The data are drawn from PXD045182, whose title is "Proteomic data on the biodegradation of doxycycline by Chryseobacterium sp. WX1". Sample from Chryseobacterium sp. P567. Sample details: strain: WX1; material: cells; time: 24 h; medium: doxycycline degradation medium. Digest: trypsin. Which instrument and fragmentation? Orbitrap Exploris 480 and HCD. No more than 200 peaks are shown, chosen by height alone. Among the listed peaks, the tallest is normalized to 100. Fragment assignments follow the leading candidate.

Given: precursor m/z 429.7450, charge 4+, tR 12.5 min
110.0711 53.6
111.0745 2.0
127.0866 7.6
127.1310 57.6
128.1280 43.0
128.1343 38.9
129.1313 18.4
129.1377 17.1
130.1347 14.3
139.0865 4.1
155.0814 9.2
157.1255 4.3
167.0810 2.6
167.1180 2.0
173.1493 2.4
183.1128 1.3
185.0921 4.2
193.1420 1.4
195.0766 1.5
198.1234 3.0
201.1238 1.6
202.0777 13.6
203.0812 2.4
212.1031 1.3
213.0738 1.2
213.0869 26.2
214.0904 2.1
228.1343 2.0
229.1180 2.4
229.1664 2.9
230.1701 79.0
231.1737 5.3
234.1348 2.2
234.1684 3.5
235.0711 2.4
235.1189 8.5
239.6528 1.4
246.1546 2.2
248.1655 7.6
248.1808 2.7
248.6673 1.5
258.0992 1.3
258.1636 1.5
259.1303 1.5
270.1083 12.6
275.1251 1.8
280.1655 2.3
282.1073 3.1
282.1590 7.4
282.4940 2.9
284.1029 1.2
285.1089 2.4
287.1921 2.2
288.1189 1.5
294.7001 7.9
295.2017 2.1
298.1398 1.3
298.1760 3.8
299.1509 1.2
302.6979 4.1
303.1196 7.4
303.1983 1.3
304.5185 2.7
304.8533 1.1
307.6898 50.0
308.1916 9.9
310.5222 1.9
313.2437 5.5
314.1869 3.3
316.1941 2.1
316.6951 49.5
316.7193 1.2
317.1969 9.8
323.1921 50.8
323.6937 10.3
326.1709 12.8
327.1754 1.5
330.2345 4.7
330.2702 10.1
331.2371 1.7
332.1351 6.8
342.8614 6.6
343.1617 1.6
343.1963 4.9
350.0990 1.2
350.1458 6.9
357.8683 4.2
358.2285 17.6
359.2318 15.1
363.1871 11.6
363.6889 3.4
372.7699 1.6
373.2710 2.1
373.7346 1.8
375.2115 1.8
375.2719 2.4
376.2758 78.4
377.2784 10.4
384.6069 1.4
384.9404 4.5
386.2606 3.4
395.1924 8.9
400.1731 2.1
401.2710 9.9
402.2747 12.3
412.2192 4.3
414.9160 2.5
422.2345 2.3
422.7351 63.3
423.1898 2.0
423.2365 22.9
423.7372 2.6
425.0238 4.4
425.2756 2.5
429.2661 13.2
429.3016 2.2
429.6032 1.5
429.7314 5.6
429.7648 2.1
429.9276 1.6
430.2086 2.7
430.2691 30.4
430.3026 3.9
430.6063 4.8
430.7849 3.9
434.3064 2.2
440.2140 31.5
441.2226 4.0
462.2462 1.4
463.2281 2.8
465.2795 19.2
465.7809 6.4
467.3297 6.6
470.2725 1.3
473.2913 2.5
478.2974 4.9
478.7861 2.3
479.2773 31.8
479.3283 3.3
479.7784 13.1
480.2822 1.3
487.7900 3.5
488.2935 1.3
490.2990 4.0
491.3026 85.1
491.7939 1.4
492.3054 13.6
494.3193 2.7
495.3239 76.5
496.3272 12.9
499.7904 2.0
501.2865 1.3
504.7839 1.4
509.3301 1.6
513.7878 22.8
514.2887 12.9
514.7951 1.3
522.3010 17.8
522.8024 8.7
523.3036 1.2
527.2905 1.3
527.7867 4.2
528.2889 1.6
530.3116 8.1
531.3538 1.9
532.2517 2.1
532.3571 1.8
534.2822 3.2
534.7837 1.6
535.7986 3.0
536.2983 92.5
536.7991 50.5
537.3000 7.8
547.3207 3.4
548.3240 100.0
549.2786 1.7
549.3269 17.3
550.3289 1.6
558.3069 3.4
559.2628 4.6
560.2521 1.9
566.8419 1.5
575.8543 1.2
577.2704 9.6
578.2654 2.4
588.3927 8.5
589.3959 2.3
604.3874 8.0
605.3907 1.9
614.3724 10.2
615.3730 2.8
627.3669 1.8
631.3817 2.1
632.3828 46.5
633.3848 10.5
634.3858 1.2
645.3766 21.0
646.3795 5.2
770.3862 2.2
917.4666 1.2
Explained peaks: immonium H = 110.0711 | immonium H iso1 = 111.0745 | internal PG-28 = 127.0866 | reporter = 127.1310 | reporter = 128.1280 | reporter = 128.1343 | reporter = 129.1313 | reporter = 129.1377 | reporter = 130.1347 | internal PG = 155.0814 | internal PD-28 = 185.0921 | internal DL-28 = 201.1238 | internal NP = 212.1031 | internal PD = 213.0869 | internal PD iso1 = 214.0904 | internal LN = 228.1343 | internal DL = 229.1180 | cleaved tag = 230.1701 | cleaved tag iso1 = 231.1737 | internal HP = 235.1189 | b_2-17^2 = 239.6528 | y_2^2 = 246.1546 | b_2^2 = 248.1655 | b_2^2 iso1 = 248.6673 | internal PGD = 270.1083 | internal HH = 275.1251 | b_5^3 = 282.1590 | b_5^3 iso1 = 282.4940 | b_3-18^2 = 307.6898 | b_3-18^2 iso1 = 308.1916 | y_4-18^2 = 314.1869 | b_3^2 = 316.6951 | b_3^2 iso1 = 317.1969 | y_4^2 = 323.1921 | y_4^2 iso1 = 323.6937 | internal PDL = 326.1709 | internal PDL iso1 = 327.1754 | a_1 = 330.2702 | internal DLN = 343.1617 | internal HPD = 350.1458 | b_7^3 = 357.8683 | y_1 = 376.2758 | y_1 iso1 = 377.2784 | b_5^2 = 422.7351 | b_5^2 iso1 = 423.2365 | b_5^2 iso2 = 423.7372 | internal PDLN = 440.2140 | internal HPDL = 463.2281 | a_2 = 467.3297 | b_6-18^2 = 470.2725 | y_2-18 = 473.2913 | b_2-17 = 478.2974 | b_6^2 = 479.2773 | b_6^2 iso1 = 479.7784 | b_6^2 iso2 = 480.2822 | y_2 = 491.3026 | y_2 iso1 = 492.3054 | b_2 = 495.3239 | b_2 iso1 = 496.3272 | b_7-18^2 = 527.2905 | b_7-17^2 = 527.7867 | b_7-17^2 iso1 = 528.2889 | y_3-18 = 530.3116 | y_8-17^2 = 534.2822 | y_8-17^2 iso1 = 534.7837 | b_7^2 = 536.2983 | b_7^2 iso1 = 536.7991 | b_7^2 iso2 = 537.3000 | y_3 = 548.3240 | y_3 iso1 = 549.3269 | y_3 iso2 = 550.3289 | a_3 = 604.3874 | a_3 iso1 = 605.3907 | b_3-18 = 614.3724 | b_3-18 iso1 = 615.3730 | y_4-18 = 627.3669 | b_3 = 632.3828 | b_3 iso1 = 633.3848 | b_3 iso2 = 634.3858 | y_4 = 645.3766 | y_4 iso1 = 646.3795
Best hit: (+229.16)-KHHPDLNPGDK(+229.16) 60%; K(+229.16)HHPDLNPGDK(+229.16) 35%
Too few site-determining ions to place the modification firmly.
Source protein: J domain-containing protein (EU348_04165, A0A411DJ72)
Precursor neutral mass: 1714.951 Da